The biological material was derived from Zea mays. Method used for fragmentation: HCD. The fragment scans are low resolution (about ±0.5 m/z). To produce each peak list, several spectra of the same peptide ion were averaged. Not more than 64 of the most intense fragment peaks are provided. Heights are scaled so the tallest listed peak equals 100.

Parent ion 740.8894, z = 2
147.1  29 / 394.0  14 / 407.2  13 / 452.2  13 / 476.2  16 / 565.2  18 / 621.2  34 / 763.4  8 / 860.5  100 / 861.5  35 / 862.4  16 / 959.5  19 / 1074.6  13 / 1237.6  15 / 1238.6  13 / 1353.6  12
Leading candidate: KDYDVPTAISLMK (confident)
Modifications: none | Bond coverage: 6 of 12
Peak assignments:
y1 +K: 147.1
y7: 763.4
y8 +P: 860.5
y9 +V: 959.5
y10 +D: 1074.6
y11 +Y: 1237.6
b3 +KDY: 407.2
b5 +DV: 621.2
y8 M+1: 861.5
y11 M+1: 1238.6